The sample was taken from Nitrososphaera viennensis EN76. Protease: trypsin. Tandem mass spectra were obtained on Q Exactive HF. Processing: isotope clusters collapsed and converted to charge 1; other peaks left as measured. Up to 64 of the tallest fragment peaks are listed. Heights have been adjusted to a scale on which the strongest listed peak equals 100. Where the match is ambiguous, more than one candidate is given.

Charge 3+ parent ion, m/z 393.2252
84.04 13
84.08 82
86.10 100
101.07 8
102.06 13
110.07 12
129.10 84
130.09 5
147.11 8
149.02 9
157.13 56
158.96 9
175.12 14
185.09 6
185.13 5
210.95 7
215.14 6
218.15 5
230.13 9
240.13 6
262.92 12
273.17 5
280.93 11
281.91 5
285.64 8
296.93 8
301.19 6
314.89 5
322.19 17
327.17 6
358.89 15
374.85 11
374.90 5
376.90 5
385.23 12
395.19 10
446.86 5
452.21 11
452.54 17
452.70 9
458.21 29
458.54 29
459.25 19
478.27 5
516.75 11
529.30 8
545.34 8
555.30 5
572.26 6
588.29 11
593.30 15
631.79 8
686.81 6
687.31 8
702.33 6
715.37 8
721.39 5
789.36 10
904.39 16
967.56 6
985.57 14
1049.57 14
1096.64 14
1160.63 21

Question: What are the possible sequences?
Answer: KGTGIKDLM(ox)AK
Chance of being right: 99%
Other contenders: n/a

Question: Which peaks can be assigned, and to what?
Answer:
- 84.08: imm K-NH3
- 86.10: imm L/I
- 129.10: y1-H2O
- 130.09: y1-NH3
- 147.11: y1
- 218.15: y2
- 301.19: y3-CH4SO
- 327.17: b4-NH3
- 478.27: y4
- 529.30: y5-CH4SO
- 593.30: y5
- 721.39: y6
- 967.56: b10-CH4SO
- 985.57: y10-CH4SO
- 1049.57: y10

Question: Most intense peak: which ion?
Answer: m/z 86.10 is identified as imm L/I, representing the immonium ion of leucine or isoleucine.

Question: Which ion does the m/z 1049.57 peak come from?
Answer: That's y10 at m/z 1049.57, in other words the last 10 residues (GTGIKDLMAK), charge 1+.

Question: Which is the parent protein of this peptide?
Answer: Small ribosomal subunit protein uS3 (rps3p, A0A060HGH8), residues 58 to 68.